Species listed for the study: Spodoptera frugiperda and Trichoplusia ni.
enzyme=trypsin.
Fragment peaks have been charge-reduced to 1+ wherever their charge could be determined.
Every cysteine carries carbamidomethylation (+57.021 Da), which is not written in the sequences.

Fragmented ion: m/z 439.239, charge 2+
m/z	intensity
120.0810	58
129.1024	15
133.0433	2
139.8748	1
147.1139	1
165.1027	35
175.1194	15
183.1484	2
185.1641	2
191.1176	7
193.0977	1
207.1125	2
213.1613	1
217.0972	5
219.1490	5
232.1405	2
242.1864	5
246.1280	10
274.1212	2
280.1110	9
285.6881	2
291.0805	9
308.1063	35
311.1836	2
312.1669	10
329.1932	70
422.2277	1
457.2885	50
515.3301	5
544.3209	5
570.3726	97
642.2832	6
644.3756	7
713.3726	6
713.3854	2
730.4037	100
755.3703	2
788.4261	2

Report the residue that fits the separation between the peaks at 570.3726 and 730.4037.
The match is cysteine (C) with carbamidomethylation: gap 160.0311, residue mass 160.0306.

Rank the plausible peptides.
FCLKPGR (high, 99%)

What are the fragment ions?
y6 730.4037; y5 570.3726; y3 329.1932; Imm-F 120.0810; y4 457.2885; b2 308.1063; y1 175.1194; y3-17 312.1669; internal-CL-28 246.1280; a2 280.1110; y6-17 713.3726; internal-LK 242.1864; internal-CL 274.1212; y3-18 311.1836; Imm-C(cam) 133.0433; y2 232.1405; y5(2+) 285.6881

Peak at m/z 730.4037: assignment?
m/z 730.4037 = y6; the last 6 residues (CLKPGR), charge 1+.